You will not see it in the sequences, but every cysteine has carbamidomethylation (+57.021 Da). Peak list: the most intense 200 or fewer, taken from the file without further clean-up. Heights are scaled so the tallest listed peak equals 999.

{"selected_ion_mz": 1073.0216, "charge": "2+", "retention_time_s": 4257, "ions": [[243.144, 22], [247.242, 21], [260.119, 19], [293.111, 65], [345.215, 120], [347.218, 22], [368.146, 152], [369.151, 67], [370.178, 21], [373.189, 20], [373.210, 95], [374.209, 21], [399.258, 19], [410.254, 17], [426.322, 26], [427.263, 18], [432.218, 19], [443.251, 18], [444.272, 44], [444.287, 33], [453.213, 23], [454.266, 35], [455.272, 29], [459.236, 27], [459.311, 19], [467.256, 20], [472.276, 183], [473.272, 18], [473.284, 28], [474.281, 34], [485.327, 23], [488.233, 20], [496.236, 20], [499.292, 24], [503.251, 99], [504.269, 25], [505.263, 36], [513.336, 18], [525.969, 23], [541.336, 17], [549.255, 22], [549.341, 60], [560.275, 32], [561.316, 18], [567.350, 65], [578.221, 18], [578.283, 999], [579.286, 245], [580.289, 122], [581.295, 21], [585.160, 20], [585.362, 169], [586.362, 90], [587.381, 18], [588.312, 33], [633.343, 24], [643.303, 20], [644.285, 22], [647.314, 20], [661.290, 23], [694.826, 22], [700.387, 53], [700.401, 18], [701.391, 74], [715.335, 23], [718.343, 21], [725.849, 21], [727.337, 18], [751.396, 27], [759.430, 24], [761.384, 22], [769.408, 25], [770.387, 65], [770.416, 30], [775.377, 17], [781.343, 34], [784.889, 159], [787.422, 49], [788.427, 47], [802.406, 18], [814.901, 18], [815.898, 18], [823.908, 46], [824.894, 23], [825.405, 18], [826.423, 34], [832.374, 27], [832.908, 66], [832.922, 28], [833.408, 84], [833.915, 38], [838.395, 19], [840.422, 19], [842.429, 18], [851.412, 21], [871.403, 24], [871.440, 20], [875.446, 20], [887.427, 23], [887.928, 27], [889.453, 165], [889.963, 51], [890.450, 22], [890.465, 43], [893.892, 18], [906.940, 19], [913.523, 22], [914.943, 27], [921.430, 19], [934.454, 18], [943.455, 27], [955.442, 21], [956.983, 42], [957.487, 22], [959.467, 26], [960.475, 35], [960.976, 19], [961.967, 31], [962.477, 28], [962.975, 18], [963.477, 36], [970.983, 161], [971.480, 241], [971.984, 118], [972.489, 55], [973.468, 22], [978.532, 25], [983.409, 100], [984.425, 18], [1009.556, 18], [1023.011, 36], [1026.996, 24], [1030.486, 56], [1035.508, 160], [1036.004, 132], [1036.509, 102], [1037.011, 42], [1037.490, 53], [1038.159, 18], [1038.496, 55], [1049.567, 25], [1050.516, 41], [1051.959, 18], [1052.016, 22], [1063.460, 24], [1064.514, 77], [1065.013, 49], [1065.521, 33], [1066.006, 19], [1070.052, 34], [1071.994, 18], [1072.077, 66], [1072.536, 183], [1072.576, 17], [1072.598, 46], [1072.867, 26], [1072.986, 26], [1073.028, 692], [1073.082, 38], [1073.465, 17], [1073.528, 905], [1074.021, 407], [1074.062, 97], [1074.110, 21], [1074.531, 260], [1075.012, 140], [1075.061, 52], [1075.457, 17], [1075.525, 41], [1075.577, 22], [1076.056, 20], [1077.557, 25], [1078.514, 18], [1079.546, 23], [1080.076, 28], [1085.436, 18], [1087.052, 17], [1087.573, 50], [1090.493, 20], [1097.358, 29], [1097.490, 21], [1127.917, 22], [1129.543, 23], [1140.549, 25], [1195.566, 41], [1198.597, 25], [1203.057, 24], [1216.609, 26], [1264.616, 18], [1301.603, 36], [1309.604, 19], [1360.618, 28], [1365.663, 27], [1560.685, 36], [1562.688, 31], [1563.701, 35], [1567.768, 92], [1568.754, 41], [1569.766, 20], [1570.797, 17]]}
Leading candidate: TTGIVLDSGDGVTHDVPIYEG
Conf.: confident, 99%
Runners-up: none close
Formula: C93H145N23O35; Mass error: +0.6 ppm; Matched intensity: 62%; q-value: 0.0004; Cleavage: one end was not made by the enzyme
Marked peaks:
293.111: internal YE
345.215: a(4)
368.146: y(3)
369.151: y(3) iso1
373.210: b(4)
374.209: internal PIY
453.213: internal VTHD
454.266: b(5)-H2O
472.276: b(5)
473.284: b(5) iso1
503.251: internal PIYE
560.275: y(5)-H2O
567.350: b(6)-H2O
578.283: y(5)
579.286: y(5) iso1
580.289: y(5) iso2
581.295: y(5) iso3
585.362: b(6)
586.362: b(6) iso1
700.387: b(7)
725.849: b(15)-H2O 2+
759.430: a(8)
769.408: b(8)-H2O
775.377: b(16)-H2O 2+
787.422: b(8)
788.427: b(8) iso1
823.908: b(17)-H2O 2+
826.423: b(9)-H2O
832.908: b(17) 2+
833.408: b(17) 2+ iso1
833.915: b(17) 2+ iso2
889.453: b(18) 2+
934.454: y(18)-H2O 2+
943.455: y(18) 2+
959.467: b(10)
970.983: b(19) 2+
971.480: b(19) 2+ iso1
971.984: b(19) 2+ iso2
972.489: b(19) 2+ iso3
1030.486: y(9)
1035.508: b(20) 2+
1036.004: b(20) 2+ iso1
1036.509: b(20) 2+ iso2
1037.011: b(20) 2+ iso3
1064.514: precursor-NH3 2+
1065.013: precursor-NH3 2+ iso1
1065.521: precursor-NH3 2+ iso2
1073.028: precursor 2+
1073.528: precursor 2+ iso1
1074.021: precursor 2+ iso2
1074.531: precursor 2+ iso3
1129.543: y(10)
1198.597: b(13)-H2O
1216.609: b(13)
1301.603: y(12)
1560.685: y(15)
1567.768: b(16)

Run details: Source species: Adineta vaga. Experimental condition: material: whole animal soluble protein extract. Digested with trypsin. The instrument was timsTOF Pro.